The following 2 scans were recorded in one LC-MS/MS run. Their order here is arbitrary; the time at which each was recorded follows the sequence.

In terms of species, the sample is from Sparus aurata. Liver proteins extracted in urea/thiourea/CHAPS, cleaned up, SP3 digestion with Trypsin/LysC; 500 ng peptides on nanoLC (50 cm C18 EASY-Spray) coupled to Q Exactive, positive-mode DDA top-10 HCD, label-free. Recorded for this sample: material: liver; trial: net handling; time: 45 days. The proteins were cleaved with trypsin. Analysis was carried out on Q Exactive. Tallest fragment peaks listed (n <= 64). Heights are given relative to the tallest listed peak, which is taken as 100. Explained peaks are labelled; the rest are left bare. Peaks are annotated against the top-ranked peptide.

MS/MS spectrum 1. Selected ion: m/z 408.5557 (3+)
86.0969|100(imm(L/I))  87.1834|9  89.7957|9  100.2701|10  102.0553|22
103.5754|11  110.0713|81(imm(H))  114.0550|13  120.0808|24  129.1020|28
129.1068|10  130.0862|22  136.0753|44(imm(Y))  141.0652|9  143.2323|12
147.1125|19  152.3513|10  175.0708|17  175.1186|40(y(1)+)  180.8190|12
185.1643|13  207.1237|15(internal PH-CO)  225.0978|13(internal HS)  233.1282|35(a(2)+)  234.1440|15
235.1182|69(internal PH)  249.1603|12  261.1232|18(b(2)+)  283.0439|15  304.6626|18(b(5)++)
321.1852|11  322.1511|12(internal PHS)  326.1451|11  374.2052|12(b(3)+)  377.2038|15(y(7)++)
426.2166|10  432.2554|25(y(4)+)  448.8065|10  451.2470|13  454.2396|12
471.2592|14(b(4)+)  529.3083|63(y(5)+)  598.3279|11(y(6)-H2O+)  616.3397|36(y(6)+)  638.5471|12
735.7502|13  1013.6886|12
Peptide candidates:
1. PYIPHSPSAVR (99%)
Eluted at 32.3 min

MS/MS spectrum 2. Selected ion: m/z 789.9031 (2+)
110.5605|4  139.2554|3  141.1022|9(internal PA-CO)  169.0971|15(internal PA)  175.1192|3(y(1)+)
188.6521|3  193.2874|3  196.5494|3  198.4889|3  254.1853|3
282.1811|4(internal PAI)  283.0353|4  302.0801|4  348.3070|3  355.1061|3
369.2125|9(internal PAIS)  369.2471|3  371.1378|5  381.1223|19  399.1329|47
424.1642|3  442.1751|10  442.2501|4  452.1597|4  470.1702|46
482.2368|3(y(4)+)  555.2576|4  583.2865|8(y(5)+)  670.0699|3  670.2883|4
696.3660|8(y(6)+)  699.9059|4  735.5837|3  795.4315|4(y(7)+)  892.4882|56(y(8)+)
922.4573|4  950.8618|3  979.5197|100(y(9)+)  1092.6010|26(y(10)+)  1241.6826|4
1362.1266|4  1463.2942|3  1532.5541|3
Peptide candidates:
1. C(+57.02)GTPAISPVITGYSR (99%)
Eluted at 114.1 min